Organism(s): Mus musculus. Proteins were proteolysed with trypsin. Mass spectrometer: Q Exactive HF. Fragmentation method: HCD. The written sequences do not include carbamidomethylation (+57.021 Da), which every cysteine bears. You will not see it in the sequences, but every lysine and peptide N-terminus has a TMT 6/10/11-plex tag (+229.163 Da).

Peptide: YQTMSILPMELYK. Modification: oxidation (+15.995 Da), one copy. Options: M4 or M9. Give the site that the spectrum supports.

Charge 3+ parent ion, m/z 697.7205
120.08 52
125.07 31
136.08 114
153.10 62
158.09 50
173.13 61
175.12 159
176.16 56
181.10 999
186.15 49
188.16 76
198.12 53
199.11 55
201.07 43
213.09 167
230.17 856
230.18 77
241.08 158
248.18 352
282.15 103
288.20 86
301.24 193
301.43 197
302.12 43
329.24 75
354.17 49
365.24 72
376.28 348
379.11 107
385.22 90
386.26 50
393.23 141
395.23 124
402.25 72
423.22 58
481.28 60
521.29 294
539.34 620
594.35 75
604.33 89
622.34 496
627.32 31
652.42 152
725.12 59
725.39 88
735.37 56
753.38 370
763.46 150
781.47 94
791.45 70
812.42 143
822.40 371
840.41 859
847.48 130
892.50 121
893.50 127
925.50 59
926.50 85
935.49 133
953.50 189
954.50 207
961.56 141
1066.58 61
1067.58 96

The ions b4 at 753.38, b5 at 840.41 and b6 at 953.50 fit M9 and not M4. The modification resides on M9; written in full, YQTMSILPM[Oxidation]ELYK.

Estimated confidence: 90%
Ion assignments: 136.08 -> Imm-Y, 230.17 -> tag ion, 365.24 -> a1, 376.28 -> y1, 393.23 -> b1, 521.29 -> b2, 539.34 -> y2, 594.35 -> a3, 604.33 -> b3-18, 622.34 -> b3, 652.42 -> y3, 725.39 -> a4, 735.37 -> b4-18, 753.38 -> b4, 763.46 -> y4-18, 781.47 -> y4, 812.42 -> a5, 822.40 -> b5-18, 840.41 -> b5, 925.50 -> a6, 935.49 -> b6-18, 953.50 -> b6, 954.50 -> b6 isotope, 961.56 -> y6-64, 1066.58 -> b7